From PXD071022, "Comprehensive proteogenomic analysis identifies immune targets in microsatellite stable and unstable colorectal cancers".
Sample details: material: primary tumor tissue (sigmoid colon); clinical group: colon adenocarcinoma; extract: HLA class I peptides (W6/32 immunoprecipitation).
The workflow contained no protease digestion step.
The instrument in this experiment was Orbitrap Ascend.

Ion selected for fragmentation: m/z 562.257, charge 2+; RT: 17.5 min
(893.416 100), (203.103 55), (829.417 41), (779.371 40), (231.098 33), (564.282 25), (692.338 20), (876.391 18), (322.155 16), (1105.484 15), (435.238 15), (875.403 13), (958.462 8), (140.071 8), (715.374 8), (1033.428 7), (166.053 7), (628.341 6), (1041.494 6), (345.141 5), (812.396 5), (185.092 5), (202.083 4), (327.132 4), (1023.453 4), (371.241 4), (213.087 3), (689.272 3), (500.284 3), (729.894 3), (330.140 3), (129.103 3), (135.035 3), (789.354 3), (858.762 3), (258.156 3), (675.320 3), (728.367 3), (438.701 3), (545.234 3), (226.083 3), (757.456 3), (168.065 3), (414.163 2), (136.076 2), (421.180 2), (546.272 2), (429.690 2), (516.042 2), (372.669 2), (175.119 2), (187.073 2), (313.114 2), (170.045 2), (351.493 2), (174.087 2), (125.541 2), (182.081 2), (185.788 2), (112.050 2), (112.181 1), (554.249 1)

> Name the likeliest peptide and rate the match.
TENSQELRM(ox) 99%

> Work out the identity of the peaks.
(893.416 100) y7, (203.103 55) a2, (829.417 41) y7-64, (779.371 40) y6, (231.098 33) b2, (564.282 25) y4, (692.338 20) y5, (876.391 18) y7-17, (322.155 16) y2, (1105.484 15) ?, (435.238 15) y3, (875.403 13) y7-18, (958.462 8) b8, (140.071 8) ?, (715.374 8) y6-64, (1033.428 7) ?, (166.053 7) y1, (628.341 6) y5-64, (1041.494 6) ?, (345.141 5) b3, (812.396 5) ?, (185.092 5) ?, (202.083 4) int NS, (327.132 4) b3-18, (1023.453 4) ?, (371.241 4) y3-64, (213.087 3) b2-18, (689.272 3) b6, (500.284 3) y4-64, (729.894 3) ?, (330.140 3) int NSQ, (129.103 3) ?, (135.035 3) ?, (789.354 3) ?, (858.762 3) ?, (258.156 3) y2-64, (675.320 3) y5-17, (728.367 3) ?, (438.701 3) y7-17^2, (545.234 3) ?, (226.083 3) ?, (757.456 3) ?, (168.065 3) ?, (414.163 2) b4-18, (136.076 2) ?, (421.180 2) ?, (546.272 2) y4-18, (429.690 2) ?, (516.042 2) ?, (372.669 2) ?, (175.119 2) ?, (187.073 2) ?, (313.114 2) ?, (170.045 2) ?, (351.493 2) ?, (174.087 2) int NS-28, (125.541 2) ?, (182.081 2) ?, (185.788 2) ?, (112.050 2) ?, (112.181 1) ?, (554.249 1) ?